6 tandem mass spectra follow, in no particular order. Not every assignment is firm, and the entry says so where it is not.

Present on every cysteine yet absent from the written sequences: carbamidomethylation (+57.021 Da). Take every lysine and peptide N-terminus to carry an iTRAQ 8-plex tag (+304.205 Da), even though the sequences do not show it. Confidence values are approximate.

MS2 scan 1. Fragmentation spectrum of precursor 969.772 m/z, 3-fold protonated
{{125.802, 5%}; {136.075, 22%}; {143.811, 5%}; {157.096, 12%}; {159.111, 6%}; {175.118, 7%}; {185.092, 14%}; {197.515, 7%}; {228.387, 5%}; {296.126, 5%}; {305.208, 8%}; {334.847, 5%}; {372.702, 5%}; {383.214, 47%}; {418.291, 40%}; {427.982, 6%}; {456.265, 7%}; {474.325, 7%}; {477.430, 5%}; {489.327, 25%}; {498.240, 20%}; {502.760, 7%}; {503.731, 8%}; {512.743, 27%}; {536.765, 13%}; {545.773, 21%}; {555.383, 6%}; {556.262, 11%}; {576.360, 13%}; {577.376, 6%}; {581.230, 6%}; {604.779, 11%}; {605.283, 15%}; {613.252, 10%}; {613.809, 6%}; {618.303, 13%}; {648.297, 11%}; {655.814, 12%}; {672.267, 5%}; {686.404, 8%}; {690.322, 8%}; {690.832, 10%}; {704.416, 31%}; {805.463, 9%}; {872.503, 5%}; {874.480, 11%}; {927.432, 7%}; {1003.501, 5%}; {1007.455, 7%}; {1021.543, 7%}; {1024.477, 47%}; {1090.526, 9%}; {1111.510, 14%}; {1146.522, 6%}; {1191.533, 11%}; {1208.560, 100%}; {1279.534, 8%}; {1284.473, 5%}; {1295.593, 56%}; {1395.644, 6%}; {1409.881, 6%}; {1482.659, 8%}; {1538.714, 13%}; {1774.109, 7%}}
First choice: IASQTS[+79.9663]M[+15.9949]SYGSVSPSPSNLDDHAR, 0.65; alternatively IASQTSM[+15.9949]S[+79.9663]YGSVSPSPSNLDDHAR, 0.25
What each peak is (top candidate):
{{125.802, 5%} <unassigned>; {136.075, 22%} <immonium Y>; {143.811, 5%} <unassigned>; {157.096, 12%} <SP-CO internal>; {159.111, 6%} <unassigned>; {175.118, 7%} <y1>; {185.092, 14%} <SP internal>; {197.515, 7%} <unassigned>; {228.387, 5%} <unassigned>; {296.126, 5%} <unassigned>; {305.208, 8%} <unassigned>; {334.847, 5%} <unassigned>; {372.702, 5%} <unassigned>; {383.214, 47%} <y3>; {418.291, 40%} <b1>; {427.982, 6%} <unassigned>; {456.265, 7%} <unassigned>; {474.325, 7%} <unassigned>; {477.430, 5%} <unassigned>; {489.327, 25%} <b2>; {498.240, 20%} <y4>; {502.760, 7%} <unassigned>; {503.731, 8%} <y9-H2O++>; {512.743, 27%} <y9++>; {536.765, 13%} <unassigned>; {545.773, 21%} <unassigned>; {555.383, 6%} <unassigned>; {556.262, 11%} <y10++>; {576.360, 13%} <b3>; {577.376, 6%} <unassigned>; {581.230, 6%} <unassigned>; {604.779, 11%} <y11++>; {605.283, 15%} <y11++ M+1>; {613.252, 10%} <unassigned>; {613.809, 6%} <unassigned>; {618.303, 13%} <unassigned>; {648.297, 11%} <y12++>; {655.814, 12%} <unassigned>; {672.267, 5%} <unassigned>; {686.404, 8%} <b4-H2O>; {690.322, 8%} <unassigned>; {690.832, 10%} <unassigned>; {704.416, 31%} <b4>; {805.463, 9%} <b5>; {872.503, 5%} <unassigned>; {874.480, 11%} <b6-H3PO4>; {927.432, 7%} <y8>; {1003.501, 5%} <unassigned>; {1007.455, 7%} <y9-NH3>; {1021.543, 7%} <b7-H3PO4>; {1024.477, 47%} <y9>; {1090.526, 9%} <unassigned>; {1111.510, 14%} <y10>; {1146.522, 6%} <unassigned>; {1191.533, 11%} <y11-NH3>; {1208.560, 100%} <y11>; {1279.534, 8%} <unassigned>; {1284.473, 5%} <unassigned>; {1295.593, 56%} <y12>; {1395.644, 6%} <unassigned>; {1409.881, 6%} <unassigned>; {1482.659, 8%} <unassigned>; {1538.714, 13%} <y15>; {1774.109, 7%} <unassigned>}

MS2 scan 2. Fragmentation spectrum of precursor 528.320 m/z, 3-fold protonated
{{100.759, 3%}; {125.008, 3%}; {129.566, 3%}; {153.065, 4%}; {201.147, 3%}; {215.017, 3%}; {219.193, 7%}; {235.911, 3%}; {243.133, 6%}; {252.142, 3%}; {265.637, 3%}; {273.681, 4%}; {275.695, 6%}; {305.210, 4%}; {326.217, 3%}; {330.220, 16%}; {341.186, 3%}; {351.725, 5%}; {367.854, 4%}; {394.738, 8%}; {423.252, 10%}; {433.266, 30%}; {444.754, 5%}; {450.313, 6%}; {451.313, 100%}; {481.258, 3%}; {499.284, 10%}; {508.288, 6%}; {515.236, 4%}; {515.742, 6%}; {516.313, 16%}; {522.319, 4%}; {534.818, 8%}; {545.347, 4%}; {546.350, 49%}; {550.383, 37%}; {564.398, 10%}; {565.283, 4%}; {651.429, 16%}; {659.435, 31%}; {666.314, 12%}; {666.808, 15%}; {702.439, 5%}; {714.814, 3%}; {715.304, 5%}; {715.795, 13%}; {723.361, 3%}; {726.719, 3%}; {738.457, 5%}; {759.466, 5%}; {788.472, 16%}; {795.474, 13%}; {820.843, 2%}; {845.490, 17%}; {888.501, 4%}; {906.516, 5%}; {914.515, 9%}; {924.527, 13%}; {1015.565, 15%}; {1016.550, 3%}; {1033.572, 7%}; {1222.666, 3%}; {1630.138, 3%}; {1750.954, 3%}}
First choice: QILEGSTVK, 0.90
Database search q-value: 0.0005
What each peak is:
{{100.759, 3%} <unassigned>; {125.008, 3%} <unassigned>; {129.566, 3%} <unassigned>; {153.065, 4%} <unassigned>; {201.147, 3%} <unassigned>; {215.017, 3%} <unassigned>; {219.193, 7%} <unassigned>; {235.911, 3%} <unassigned>; {243.133, 6%} <LE internal>; {252.142, 3%} <unassigned>; {265.637, 3%} <unassigned>; {273.681, 4%} <unassigned>; {275.695, 6%} <y2++>; {305.210, 4%} <tag ion>; {326.217, 3%} <y3++>; {330.220, 16%} <unassigned>; {341.186, 3%} <unassigned>; {351.725, 5%} <unassigned>; {367.854, 4%} <unassigned>; {394.738, 8%} <unassigned>; {423.252, 10%} <unassigned>; {433.266, 30%} <b1>; {444.754, 5%} <unassigned>; {450.313, 6%} <unassigned>; {451.313, 100%} <y1>; {481.258, 3%} <unassigned>; {499.284, 10%} <unassigned>; {508.288, 6%} <unassigned>; {515.236, 4%} <unassigned>; {515.742, 6%} <unassigned>; {516.313, 16%} <unassigned>; {522.319, 4%} <prec-H2O+++>; {534.818, 8%} <unassigned>; {545.347, 4%} <unassigned>; {546.350, 49%} <b2>; {550.383, 37%} <y2>; {564.398, 10%} <unassigned>; {565.283, 4%} <unassigned>; {651.429, 16%} <y3>; {659.435, 31%} <b3>; {666.314, 12%} <unassigned>; {666.808, 15%} <unassigned>; {702.439, 5%} <unassigned>; {714.814, 3%} <unassigned>; {715.304, 5%} <unassigned>; {715.795, 13%} <unassigned>; {723.361, 3%} <unassigned>; {726.719, 3%} <unassigned>; {738.457, 5%} <y4>; {759.466, 5%} <unassigned>; {788.472, 16%} <b4>; {795.474, 13%} <y5>; {820.843, 2%} <unassigned>; {845.490, 17%} <b5>; {888.501, 4%} <unassigned>; {906.516, 5%} <y6-H2O>; {914.515, 9%} <b6-H2O>; {924.527, 13%} <y6>; {1015.565, 15%} <b7-H2O>; {1016.550, 3%} <b7-NH3>; {1033.572, 7%} <b7>; {1222.666, 3%} <unassigned>; {1630.138, 3%} <unassigned>; {1750.954, 3%} <unassigned>}

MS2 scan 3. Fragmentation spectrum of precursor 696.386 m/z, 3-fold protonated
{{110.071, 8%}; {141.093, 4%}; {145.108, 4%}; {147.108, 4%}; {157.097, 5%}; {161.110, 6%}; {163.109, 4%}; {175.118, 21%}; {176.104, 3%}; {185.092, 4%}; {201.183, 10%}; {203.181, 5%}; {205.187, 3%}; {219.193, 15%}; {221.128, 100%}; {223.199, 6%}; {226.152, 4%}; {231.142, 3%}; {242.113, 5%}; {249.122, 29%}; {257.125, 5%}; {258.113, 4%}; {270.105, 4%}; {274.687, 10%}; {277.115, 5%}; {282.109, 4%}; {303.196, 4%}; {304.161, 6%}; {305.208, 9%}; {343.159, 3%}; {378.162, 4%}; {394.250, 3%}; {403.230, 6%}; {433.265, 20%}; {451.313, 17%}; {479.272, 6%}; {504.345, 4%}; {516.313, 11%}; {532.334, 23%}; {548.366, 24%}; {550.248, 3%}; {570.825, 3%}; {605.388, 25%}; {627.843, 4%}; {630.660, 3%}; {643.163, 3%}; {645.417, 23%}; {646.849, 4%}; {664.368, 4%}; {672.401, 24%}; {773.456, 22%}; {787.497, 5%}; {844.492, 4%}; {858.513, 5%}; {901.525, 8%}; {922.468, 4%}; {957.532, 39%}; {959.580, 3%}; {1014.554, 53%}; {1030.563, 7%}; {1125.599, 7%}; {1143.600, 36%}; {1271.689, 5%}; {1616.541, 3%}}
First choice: QVIQQETAS[+79.9663]LGPK, 0.98
What each peak is:
{{110.071, 8%} <unassigned>; {141.093, 4%} <unassigned>; {145.108, 4%} <unassigned>; {147.108, 4%} <unassigned>; {157.097, 5%} <unassigned>; {161.110, 6%} <unassigned>; {163.109, 4%} <unassigned>; {175.118, 21%} <unassigned>; {176.104, 3%} <unassigned>; {185.092, 4%} <unassigned>; {201.183, 10%} <unassigned>; {203.181, 5%} <unassigned>; {205.187, 3%} <unassigned>; {219.193, 15%} <unassigned>; {221.128, 100%} <unassigned>; {223.199, 6%} <unassigned>; {226.152, 4%} <unassigned>; {231.142, 3%} <unassigned>; {242.113, 5%} <unassigned>; {249.122, 29%} <unassigned>; {257.125, 5%} <unassigned>; {258.113, 4%} <unassigned>; {270.105, 4%} <unassigned>; {274.687, 10%} <y2++>; {277.115, 5%} <unassigned>; {282.109, 4%} <unassigned>; {303.196, 4%} <y3++>; {304.161, 6%} <unassigned>; {305.208, 9%} <tag ion>; {343.159, 3%} <unassigned>; {378.162, 4%} <unassigned>; {394.250, 3%} <y5-H3PO4++>; {403.230, 6%} <unassigned>; {433.265, 20%} <b1>; {451.313, 17%} <y1>; {479.272, 6%} <unassigned>; {504.345, 4%} <a2>; {516.313, 11%} <unassigned>; {532.334, 23%} <b2>; {548.366, 24%} <y2>; {550.248, 3%} <unassigned>; {570.825, 3%} <unassigned>; {605.388, 25%} <y3>; {627.843, 4%} <unassigned>; {630.660, 3%} <unassigned>; {643.163, 3%} <unassigned>; {645.417, 23%} <b3>; {646.849, 4%} <unassigned>; {664.368, 4%} <unassigned>; {672.401, 24%} <unassigned>; {773.456, 22%} <unassigned>; {787.497, 5%} <y5-H3PO4>; {844.492, 4%} <unassigned>; {858.513, 5%} <y6-H3PO4>; {901.525, 8%} <b5>; {922.468, 4%} <unassigned>; {957.532, 39%} <unassigned>; {959.580, 3%} <y7-H3PO4>; {1014.554, 53%} <unassigned>; {1030.563, 7%} <b6>; {1125.599, 7%} <unassigned>; {1143.600, 36%} <unassigned>; {1271.689, 5%} <b9-H3PO4>; {1616.541, 3%} <unassigned>}

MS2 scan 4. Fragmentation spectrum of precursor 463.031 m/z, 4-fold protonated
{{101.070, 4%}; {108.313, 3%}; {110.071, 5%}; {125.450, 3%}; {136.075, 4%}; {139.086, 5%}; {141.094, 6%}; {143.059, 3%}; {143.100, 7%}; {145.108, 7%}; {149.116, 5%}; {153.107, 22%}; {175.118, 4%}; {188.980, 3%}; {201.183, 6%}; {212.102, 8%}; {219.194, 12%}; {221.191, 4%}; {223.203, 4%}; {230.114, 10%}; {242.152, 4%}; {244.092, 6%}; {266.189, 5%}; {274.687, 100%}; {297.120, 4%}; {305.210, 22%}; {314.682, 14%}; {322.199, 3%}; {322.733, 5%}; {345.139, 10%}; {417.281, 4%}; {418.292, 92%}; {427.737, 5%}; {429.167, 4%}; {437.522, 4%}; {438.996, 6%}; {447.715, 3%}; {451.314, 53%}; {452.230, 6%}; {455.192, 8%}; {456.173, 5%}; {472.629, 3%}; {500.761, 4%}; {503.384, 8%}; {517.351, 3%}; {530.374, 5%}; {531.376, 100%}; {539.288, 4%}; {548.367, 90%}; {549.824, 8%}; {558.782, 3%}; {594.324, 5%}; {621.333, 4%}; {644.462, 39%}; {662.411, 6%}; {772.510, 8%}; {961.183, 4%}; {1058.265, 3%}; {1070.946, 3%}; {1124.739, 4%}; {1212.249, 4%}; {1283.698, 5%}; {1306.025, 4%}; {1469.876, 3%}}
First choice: LLIQTQDANPK, 0.99
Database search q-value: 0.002
What each peak is:
{{101.070, 4%} <immonium Q>; {108.313, 3%} <unassigned>; {110.071, 5%} <unassigned>; {125.450, 3%} <unassigned>; {136.075, 4%} <unassigned>; {139.086, 5%} <unassigned>; {141.094, 6%} <unassigned>; {143.059, 3%} <unassigned>; {143.100, 7%} <unassigned>; {145.108, 7%} <unassigned>; {149.116, 5%} <unassigned>; {153.107, 22%} <unassigned>; {175.118, 4%} <unassigned>; {188.980, 3%} <unassigned>; {201.183, 6%} <unassigned>; {212.102, 8%} <NP internal>; {219.194, 12%} <unassigned>; {221.191, 4%} <unassigned>; {223.203, 4%} <unassigned>; {230.114, 10%} <unassigned>; {242.152, 4%} <unassigned>; {244.092, 6%} <QD internal>; {266.189, 5%} <unassigned>; {274.687, 100%} <y2++>; {297.120, 4%} <unassigned>; {305.210, 22%} <tag ion>; {314.682, 14%} <unassigned>; {322.199, 3%} <unassigned>; {322.733, 5%} <unassigned>; {345.139, 10%} <TQD internal>; {417.281, 4%} <unassigned>; {418.292, 92%} <b1>; {427.737, 5%} <unassigned>; {429.167, 4%} <QDAN internal>; {437.522, 4%} <unassigned>; {438.996, 6%} <unassigned>; {447.715, 3%} <unassigned>; {451.314, 53%} <y1>; {452.230, 6%} <unassigned>; {455.192, 8%} <unassigned>; {456.173, 5%} <unassigned>; {472.629, 3%} <unassigned>; {500.761, 4%} <unassigned>; {503.384, 8%} <a2>; {517.351, 3%} <unassigned>; {530.374, 5%} <unassigned>; {531.376, 100%} <b2>; {539.288, 4%} <y7++>; {548.367, 90%} <y2>; {549.824, 8%} <unassigned>; {558.782, 3%} <unassigned>; {594.324, 5%} <unassigned>; {621.333, 4%} <unassigned>; {644.462, 39%} <b3>; {662.411, 6%} <y3>; {772.510, 8%} <b4>; {961.183, 4%} <unassigned>; {1058.265, 3%} <unassigned>; {1070.946, 3%} <unassigned>; {1124.739, 4%} <unassigned>; {1212.249, 4%} <unassigned>; {1283.698, 5%} <b9-H2O>; {1306.025, 4%} <unassigned>; {1469.876, 3%} <unassigned>}

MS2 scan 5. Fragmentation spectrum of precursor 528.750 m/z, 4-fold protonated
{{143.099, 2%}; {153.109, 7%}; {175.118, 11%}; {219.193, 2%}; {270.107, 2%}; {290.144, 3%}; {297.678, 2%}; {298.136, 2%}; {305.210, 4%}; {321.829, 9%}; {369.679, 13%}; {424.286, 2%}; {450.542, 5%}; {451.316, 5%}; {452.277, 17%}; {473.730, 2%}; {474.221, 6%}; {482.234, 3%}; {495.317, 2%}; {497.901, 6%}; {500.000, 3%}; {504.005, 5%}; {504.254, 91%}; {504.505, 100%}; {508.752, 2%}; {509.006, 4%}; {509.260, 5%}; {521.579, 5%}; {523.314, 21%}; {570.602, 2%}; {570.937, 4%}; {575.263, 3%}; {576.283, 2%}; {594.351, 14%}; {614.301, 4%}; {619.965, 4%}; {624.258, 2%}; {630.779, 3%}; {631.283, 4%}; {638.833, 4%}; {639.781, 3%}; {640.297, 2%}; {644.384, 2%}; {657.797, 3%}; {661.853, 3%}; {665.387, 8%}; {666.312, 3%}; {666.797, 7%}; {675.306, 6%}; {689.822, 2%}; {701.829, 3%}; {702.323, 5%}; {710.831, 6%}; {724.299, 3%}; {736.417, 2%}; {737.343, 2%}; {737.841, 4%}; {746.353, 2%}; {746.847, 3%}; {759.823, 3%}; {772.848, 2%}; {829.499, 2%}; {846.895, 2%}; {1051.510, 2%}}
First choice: FAAAAEADRS[+79.9663]YREDR, 0.99
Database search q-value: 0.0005
What each peak is:
{{143.099, 2%} <unassigned>; {153.109, 7%} <unassigned>; {175.118, 11%} <y1>; {219.193, 2%} <unassigned>; {270.107, 2%} <unassigned>; {290.144, 3%} <y2>; {297.678, 2%} <unassigned>; {298.136, 2%} <unassigned>; {305.210, 4%} <tag ion>; {321.829, 9%} <unassigned>; {369.679, 13%} <y5++>; {424.286, 2%} <a1>; {450.542, 5%} <unassigned>; {451.316, 5%} <unassigned>; {452.277, 17%} <b1>; {473.730, 2%} <unassigned>; {474.221, 6%} <unassigned>; {482.234, 3%} <y7-H3PO4++>; {495.317, 2%} <a2>; {497.901, 6%} <unassigned>; {500.000, 3%} <unassigned>; {504.005, 5%} <unassigned>; {504.254, 91%} <prec-H3PO4++++>; {504.505, 100%} <prec-H3PO4++++ M+1>; {508.752, 2%} <unassigned>; {509.006, 4%} <unassigned>; {509.260, 5%} <unassigned>; {521.579, 5%} <unassigned>; {523.314, 21%} <b2>; {570.602, 2%} <unassigned>; {570.937, 4%} <unassigned>; {575.263, 3%} <y9-H3PO4++>; {576.283, 2%} <unassigned>; {594.351, 14%} <b3>; {614.301, 4%} <unassigned>; {619.965, 4%} <unassigned>; {624.258, 2%} <y9++>; {630.779, 3%} <unassigned>; {631.283, 4%} <unassigned>; {638.833, 4%} <b10-H3PO4++>; {639.781, 3%} <unassigned>; {640.297, 2%} <unassigned>; {644.384, 2%} <unassigned>; {657.797, 3%} <unassigned>; {661.853, 3%} <unassigned>; {665.387, 8%} <b4>; {666.312, 3%} <unassigned>; {666.797, 7%} <unassigned>; {675.306, 6%} <y11-H3PO4++>; {689.822, 2%} <unassigned>; {701.829, 3%} <unassigned>; {702.323, 5%} <unassigned>; {710.831, 6%} <y12-H3PO4++>; {724.299, 3%} <y11++>; {736.417, 2%} <b5>; {737.343, 2%} <unassigned>; {737.841, 4%} <unassigned>; {746.353, 2%} <y13-H3PO4++>; {746.847, 3%} <unassigned>; {759.823, 3%} <y12++>; {772.848, 2%} <unassigned>; {829.499, 2%} <unassigned>; {846.895, 2%} <unassigned>; {1051.510, 2%} <unassigned>}

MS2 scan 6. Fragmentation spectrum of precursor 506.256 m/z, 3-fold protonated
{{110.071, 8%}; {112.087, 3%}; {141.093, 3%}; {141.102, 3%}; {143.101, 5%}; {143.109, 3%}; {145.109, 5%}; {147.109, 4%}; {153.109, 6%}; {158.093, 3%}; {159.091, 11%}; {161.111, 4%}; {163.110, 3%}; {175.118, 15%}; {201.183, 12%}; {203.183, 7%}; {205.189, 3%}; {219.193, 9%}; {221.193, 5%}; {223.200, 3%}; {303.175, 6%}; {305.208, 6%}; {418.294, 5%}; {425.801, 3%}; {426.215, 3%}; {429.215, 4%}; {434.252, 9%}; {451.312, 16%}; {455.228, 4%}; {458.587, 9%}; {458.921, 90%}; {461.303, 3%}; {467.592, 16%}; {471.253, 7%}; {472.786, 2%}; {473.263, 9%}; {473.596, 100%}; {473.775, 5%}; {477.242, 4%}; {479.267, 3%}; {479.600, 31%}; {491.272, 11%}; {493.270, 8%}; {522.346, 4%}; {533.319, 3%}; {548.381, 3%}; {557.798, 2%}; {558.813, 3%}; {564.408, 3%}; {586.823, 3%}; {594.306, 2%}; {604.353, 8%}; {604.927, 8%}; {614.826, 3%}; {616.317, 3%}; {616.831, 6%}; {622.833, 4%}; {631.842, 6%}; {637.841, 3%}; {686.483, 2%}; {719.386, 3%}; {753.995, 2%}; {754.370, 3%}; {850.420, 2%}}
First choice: EGLWRTS[+79.9663]QR, 0.75; alternatively EGLWRT[+79.9663]SQR, 0.25
What each peak is (top candidate):
{{110.071, 8%} <unassigned>; {112.087, 3%} <immonium R-NH3>; {141.093, 3%} <unassigned>; {141.102, 3%} <unassigned>; {143.101, 5%} <unassigned>; {143.109, 3%} <unassigned>; {145.109, 5%} <unassigned>; {147.109, 4%} <unassigned>; {153.109, 6%} <unassigned>; {158.093, 3%} <y1-NH3>; {159.091, 11%} <immonium W>; {161.111, 4%} <unassigned>; {163.110, 3%} <unassigned>; {175.118, 15%} <y1>; {201.183, 12%} <unassigned>; {203.183, 7%} <unassigned>; {205.189, 3%} <unassigned>; {219.193, 9%} <unassigned>; {221.193, 5%} <unassigned>; {223.200, 3%} <unassigned>; {303.175, 6%} <y2>; {305.208, 6%} <tag ion>; {418.294, 5%} <unassigned>; {425.801, 3%} <unassigned>; {426.215, 3%} <unassigned>; {429.215, 4%} <unassigned>; {434.252, 9%} <b1>; {451.312, 16%} <unassigned>; {455.228, 4%} <unassigned>; {458.587, 9%} <unassigned>; {458.921, 90%} <unassigned>; {461.303, 3%} <unassigned>; {467.592, 16%} <unassigned>; {471.253, 7%} <unassigned>; {472.786, 2%} <unassigned>; {473.263, 9%} <b2-H2O>; {473.596, 100%} <prec-H3PO4+++>; {473.775, 5%} <b5++>; {477.242, 4%} <unassigned>; {479.267, 3%} <unassigned>; {479.600, 31%} <unassigned>; {491.272, 11%} <b2>; {493.270, 8%} <y8-H3PO4++>; {522.346, 4%} <unassigned>; {533.319, 3%} <unassigned>; {548.381, 3%} <unassigned>; {557.798, 2%} <unassigned>; {558.813, 3%} <unassigned>; {564.408, 3%} <unassigned>; {586.823, 3%} <unassigned>; {594.306, 2%} <unassigned>; {604.353, 8%} <b3>; {604.927, 8%} <unassigned>; {614.826, 3%} <unassigned>; {616.317, 3%} <unassigned>; {616.831, 6%} <unassigned>; {622.833, 4%} <b8-H3PO4++>; {631.842, 6%} <unassigned>; {637.841, 3%} <unassigned>; {686.483, 2%} <unassigned>; {719.386, 3%} <unassigned>; {753.995, 2%} <unassigned>; {754.370, 3%} <unassigned>; {850.420, 2%} <unassigned>}

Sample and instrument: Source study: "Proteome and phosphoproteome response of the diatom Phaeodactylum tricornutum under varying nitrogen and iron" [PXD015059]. Sample source (organism): Phaeodactylum tricornutum. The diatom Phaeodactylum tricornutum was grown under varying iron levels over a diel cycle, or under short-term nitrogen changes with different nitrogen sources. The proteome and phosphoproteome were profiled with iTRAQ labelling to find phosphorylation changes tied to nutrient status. The protease used was trypsin. Measurements were performed with LTQ Orbitrap Velos as the instrument.